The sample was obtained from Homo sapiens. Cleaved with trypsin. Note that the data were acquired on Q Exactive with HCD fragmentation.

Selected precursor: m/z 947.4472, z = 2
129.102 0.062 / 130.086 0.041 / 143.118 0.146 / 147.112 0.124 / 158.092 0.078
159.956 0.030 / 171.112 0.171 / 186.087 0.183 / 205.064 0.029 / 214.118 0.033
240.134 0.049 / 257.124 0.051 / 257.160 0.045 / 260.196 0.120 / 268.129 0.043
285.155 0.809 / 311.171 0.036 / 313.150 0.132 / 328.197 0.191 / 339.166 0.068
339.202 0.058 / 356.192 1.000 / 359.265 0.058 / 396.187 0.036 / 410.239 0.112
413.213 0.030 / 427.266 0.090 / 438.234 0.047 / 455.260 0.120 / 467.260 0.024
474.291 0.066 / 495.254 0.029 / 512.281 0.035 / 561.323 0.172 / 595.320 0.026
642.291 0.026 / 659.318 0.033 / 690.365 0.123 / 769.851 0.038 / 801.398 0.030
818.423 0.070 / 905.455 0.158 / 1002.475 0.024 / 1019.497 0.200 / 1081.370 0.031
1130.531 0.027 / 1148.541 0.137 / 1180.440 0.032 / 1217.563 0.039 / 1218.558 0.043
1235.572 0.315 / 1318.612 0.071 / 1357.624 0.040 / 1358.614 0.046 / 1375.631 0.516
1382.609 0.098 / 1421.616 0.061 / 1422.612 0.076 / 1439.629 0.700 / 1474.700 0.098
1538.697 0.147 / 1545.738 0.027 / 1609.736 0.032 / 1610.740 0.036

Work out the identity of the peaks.
129.102 → y1-H2O
130.086 → y1-NH3
143.118 → a2
147.112 → y1
158.092 → int(NA-CO)
171.112 → b2
186.087 → int(NA)
205.064 → int(GM[+15.9949])
214.118 → int(VN)
257.160 → a3
260.196 → y2
268.129 → b3-NH3
285.155 → b3
328.197 → a4
339.166 → b4-NH3
356.192 → b4
359.265 → y3
427.266 → a5
438.234 → b5-NH3
455.260 → b5
474.291 → y4
495.254 → b6-NH3
512.281 → b6
561.323 → y5
595.320 → b7-CH4SO
642.291 → b7-NH3
659.318 → b7
690.365 → y6
769.851 → y14 2+
801.398 → y7-NH3
818.423 → y7
905.455 → y8
1002.475 → y9-NH3
1019.497 → y9
1130.531 → y10-H2O
1148.541 → y10
1217.563 → y11-H2O
1218.558 → y11-H2O iso1
1235.572 → y11
1318.612 → y12-CH4SO
1375.631 → y13-CH4SO
1382.609 → y12
1421.616 → y13-H2O
1422.612 → y13-NH3
1439.629 → y13
1474.700 → y14-CH4SO
1538.697 → y14
1545.738 → y15-CH4SO
1609.736 → y15
1610.740 → y15 iso1

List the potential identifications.
1) AVNAVGM[+15.9949]SENSQESDVIK, probability 0.99

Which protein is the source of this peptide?
Myomesin-2 (MYOM2, P54296), residues 686 to 703.